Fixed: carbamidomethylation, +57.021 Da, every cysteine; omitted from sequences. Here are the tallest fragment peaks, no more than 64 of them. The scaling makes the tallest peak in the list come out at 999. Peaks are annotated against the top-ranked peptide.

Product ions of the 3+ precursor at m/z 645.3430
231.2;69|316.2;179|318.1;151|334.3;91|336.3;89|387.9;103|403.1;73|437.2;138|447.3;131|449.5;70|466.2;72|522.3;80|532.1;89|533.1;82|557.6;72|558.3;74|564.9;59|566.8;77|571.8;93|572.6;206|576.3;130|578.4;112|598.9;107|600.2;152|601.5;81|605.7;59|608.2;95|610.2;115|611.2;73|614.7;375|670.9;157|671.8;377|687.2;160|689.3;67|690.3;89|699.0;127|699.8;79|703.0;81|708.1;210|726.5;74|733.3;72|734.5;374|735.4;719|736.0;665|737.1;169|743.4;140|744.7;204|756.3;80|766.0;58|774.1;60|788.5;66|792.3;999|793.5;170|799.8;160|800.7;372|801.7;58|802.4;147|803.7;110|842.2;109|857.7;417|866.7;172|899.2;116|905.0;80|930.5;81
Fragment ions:
* 231.2 = y2-18
* 318.1 = y3-18
* 334.3 = b3
* 336.3 = y3
* 447.3 = b4
* 522.3 = b9^2
* 566.8 = y11^2
* 571.8 = b10^2
* 576.3 = b5
* 689.3 = b6
* 699.0 = b13-18^2
* 708.1 = b13^2
* 734.5 = b14-18^2
* 735.4 = y7
* 743.4 = b14^2
* 744.7 = y14^2
* 792.3 = y8
* 799.8 = b15^2
* 802.4 = b7
* 866.7 = y16^2
* 899.2 = b17-18^2
* 930.5 = b8
Interpretation: DSMLEIIQLVGKSALSET
Match confidence: 99%
Other candidates: -
PTMs: none | Elemental formula: C83H144N20O30S | Monoisotopic mass: 1933.0078 Da | Precursor error: -0.3 ppm | Intensity explained: 43% | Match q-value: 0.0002 | Observed mass: 1933.007 Da | Residues whose order the peaks leave open: D1-S2, K12-S13, S16-T18

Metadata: Taxon: Schizosaccharomyces pombe OY26. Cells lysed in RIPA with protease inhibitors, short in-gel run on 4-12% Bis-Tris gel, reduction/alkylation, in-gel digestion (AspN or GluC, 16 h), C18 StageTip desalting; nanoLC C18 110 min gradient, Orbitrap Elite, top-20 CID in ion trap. Sample details: strain: oy26; material: whole cell lysate; extract: in-gel digest with AspN. Proteins were cut into peptides with Asp-N. Note that the data were acquired on LTQ Orbitrap Elite with CID fragmentation. The fragment scans are low resolution (about ±0.5 m/z).